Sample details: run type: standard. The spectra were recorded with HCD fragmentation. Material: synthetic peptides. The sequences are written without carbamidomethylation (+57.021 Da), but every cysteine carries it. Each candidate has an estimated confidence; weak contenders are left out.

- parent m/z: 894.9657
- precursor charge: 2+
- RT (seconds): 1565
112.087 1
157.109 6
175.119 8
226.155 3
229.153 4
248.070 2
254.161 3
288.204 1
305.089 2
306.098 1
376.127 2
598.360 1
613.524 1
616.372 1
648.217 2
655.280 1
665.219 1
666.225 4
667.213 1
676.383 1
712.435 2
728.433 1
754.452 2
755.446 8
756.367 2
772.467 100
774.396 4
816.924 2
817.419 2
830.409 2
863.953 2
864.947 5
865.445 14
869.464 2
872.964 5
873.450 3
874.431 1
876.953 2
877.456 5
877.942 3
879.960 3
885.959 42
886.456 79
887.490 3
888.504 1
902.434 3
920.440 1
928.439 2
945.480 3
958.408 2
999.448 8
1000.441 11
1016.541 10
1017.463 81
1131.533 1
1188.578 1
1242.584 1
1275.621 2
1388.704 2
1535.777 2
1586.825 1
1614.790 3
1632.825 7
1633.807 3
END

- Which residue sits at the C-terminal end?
  R (arginine).

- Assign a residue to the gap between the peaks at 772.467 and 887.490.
  Here the gap is 115.023, a match for aspartate (D) with its residue mass of 115.027.

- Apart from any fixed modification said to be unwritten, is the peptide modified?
  No, there is none to report.

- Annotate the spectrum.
  175.119	y1 +R
288.204	y2 +L
772.467	y7
887.490	y8 +D
1016.541	y9 +E
1188.578	y11 +GD
1275.621	y12 +S
1388.704	y13 +L
1535.777	y14 +F
1632.825	y15 +P
816.924	y15++
254.161	b2 +RP
902.434	b8
1017.463	b9 +D
1614.790	b15
157.109	y1-H2O
754.452	y7-H2O
755.446	y7-NH3
756.367	b7-NH3
999.448	b9-H2O
1000.441	b9-NH3
1586.825	a15
885.959	prec-H2O++
886.456	prec-NH3++
226.155	internal-PK
112.087	Imm-R-NH3
817.419	y15++ M+1

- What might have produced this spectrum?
  RPFLSGDEDPKASTLR (0.99)

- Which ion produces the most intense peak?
  Peak m/z 772.467 -> y7: the last 7 residues (PKASTLR), charge 1+.

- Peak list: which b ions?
  b2, b8, b9 and b15.